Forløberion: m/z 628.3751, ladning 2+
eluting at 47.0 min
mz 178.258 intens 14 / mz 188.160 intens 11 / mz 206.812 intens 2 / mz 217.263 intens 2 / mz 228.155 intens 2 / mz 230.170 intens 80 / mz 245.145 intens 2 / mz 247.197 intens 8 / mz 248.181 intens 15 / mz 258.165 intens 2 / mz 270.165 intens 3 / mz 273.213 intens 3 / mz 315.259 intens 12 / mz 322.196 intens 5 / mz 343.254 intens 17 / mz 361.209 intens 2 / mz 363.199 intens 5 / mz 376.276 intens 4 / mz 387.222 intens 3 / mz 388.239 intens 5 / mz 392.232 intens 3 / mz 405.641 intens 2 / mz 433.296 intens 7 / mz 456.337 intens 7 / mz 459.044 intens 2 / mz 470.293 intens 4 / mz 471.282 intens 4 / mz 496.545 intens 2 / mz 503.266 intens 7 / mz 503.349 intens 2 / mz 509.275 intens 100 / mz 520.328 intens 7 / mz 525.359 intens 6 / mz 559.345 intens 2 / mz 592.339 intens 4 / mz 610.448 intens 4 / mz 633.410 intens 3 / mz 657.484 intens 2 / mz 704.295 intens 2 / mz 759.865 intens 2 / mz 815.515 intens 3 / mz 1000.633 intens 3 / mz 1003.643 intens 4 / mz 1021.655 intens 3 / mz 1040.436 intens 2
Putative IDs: {"(tmt)-LLS(ph)ISGK(tmt)": "80%", "(tmt)-ILS(ph)LSGK(tmt)": "5%", "(tmt)-LLS(ph)LSGK(tmt)": "5%", "(tmt)-LIS(ph)ISGK(tmt)": "5%"}
Peak labels (best match):
intact tag 230.170
a1 315.259
b1 343.254
y1 376.276
y2 433.296
b2 456.337
y3 520.328
b3-98 525.359
y4 633.410
y6-98 815.515

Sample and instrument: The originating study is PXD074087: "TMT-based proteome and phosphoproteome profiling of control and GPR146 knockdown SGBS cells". Taxon: Homo sapiens. The study asks how the orphan receptor GPR146 shapes protein abundance and phosphorylation signalling in human SGBS preadipocytes. Control and GPR146 knockdown cells (three replicates each) were multiplexed with TMT6plex and analysed as total proteome input and as TiO2-enriched phosphopeptides, each fractionated by high-pH reversed phase. Conditions of this sample: strain: SGBS; material: preadipocyte cells; extract: TiO2-enriched phosphopeptides; multiplexed conditions: control and GPR146 knockdown, 3 replicates each. The protease used was trypsin. Data were collected with HCD fragmentation on Orbitrap Fusion Lumos.